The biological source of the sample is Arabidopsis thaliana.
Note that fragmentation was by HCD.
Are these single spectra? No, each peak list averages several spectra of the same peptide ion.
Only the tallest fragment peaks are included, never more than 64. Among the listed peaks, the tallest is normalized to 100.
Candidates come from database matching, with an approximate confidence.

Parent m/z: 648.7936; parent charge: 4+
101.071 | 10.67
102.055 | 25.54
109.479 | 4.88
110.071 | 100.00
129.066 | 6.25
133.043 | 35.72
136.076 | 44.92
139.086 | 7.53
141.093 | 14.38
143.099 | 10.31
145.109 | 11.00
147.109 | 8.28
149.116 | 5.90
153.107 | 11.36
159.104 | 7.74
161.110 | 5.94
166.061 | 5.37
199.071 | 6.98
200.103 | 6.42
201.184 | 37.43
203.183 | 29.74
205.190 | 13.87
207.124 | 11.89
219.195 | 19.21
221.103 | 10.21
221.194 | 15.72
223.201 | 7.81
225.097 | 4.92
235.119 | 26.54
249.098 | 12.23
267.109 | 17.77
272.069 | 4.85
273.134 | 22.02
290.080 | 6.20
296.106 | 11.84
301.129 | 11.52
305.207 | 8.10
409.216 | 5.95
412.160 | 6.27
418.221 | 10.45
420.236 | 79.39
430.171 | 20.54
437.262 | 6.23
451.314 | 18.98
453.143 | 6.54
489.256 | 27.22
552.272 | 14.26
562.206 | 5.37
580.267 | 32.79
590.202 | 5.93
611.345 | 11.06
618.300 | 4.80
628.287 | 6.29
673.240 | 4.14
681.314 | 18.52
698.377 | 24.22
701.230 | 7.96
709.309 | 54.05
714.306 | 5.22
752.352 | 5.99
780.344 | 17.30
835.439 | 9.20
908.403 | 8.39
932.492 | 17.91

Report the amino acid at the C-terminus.
Lysine [K].

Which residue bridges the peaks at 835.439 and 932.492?
Gap of 97.053 observed, consistent with residue mass 97.053 for proline (P).

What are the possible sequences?
(+304.21)-DC(+57.02)EAQC(+57.02)YEHYPHSC(+57.02)K(+304.21)
How sure: secure
Other possibilities: none

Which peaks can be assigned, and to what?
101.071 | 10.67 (imm Q)
102.055 | 25.54 (imm E)
109.479 | 4.88 (n/a)
110.071 | 100.00 (imm H)
129.066 | 6.25 (n/a)
133.043 | 35.72 (imm C(cam))
136.076 | 44.92 (imm Y)
139.086 | 7.53 (n/a)
141.093 | 14.38 (n/a)
143.099 | 10.31 (n/a)
145.109 | 11.00 (n/a)
147.109 | 8.28 (n/a)
149.116 | 5.90 (n/a)
153.107 | 11.36 (n/a)
159.104 | 7.74 (n/a)
161.110 | 5.94 (n/a)
166.061 | 5.37 (n/a)
199.071 | 6.98 (n/a)
200.103 | 6.42 (internal-AQ)
201.184 | 37.43 (n/a)
203.183 | 29.74 (n/a)
205.190 | 13.87 (n/a)
207.124 | 11.89 (internal-PH-CO)
219.195 | 19.21 (n/a)
221.103 | 10.21 (n/a)
221.194 | 15.72 (n/a)
223.201 | 7.81 (n/a)
225.097 | 4.92 (internal-HS)
235.119 | 26.54 (internal-PH)
249.098 | 12.23 (internal-EH-H2O)
267.109 | 17.77 (internal-EH)
272.069 | 4.85 (internal-C(+57.02)E-H2O)
273.134 | 22.02 (internal-HY-CO)
290.080 | 6.20 (internal-C(+57.02)E)
296.106 | 11.84 (n/a)
301.129 | 11.52 (internal-HY)
305.207 | 8.10 (tag ion)
409.216 | 5.95 (y4-H2O++)
412.160 | 6.27 (internal-YEH-H2O)
418.221 | 10.45 (y4++)
420.236 | 79.39 (b1)
430.171 | 20.54 (internal-YEH)
437.262 | 6.23 (n/a)
451.314 | 18.98 (y1)
453.143 | 6.54 (internal-C(+57.02)YE)
489.256 | 27.22 (n/a)
552.272 | 14.26 (a2)
562.206 | 5.37 (n/a)
580.267 | 32.79 (b2)
590.202 | 5.93 (internal-C(+57.02)YEH)
611.345 | 11.06 (y2)
618.300 | 4.80 (n/a)
628.287 | 6.29 (n/a)
673.240 | 4.14 (n/a)
681.314 | 18.52 (n/a)
698.377 | 24.22 (y3)
701.230 | 7.96 (n/a)
709.309 | 54.05 (b3)
714.306 | 5.22 (n/a)
752.352 | 5.99 (a4)
780.344 | 17.30 (b4)
835.439 | 9.20 (y4)
908.403 | 8.39 (b5)
932.492 | 17.91 (y5)

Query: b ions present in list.
b1, b2, b3, b4 and b5.

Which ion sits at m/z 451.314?
The peak at m/z 451.314 comes from y1, that is, the last residue (K), charge 1+.

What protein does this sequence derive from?
Defensin-like protein 205 (At3g05730, Q9M9M3), residues 48 to 62.

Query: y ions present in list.
y1, y2, y3, y4 and y5.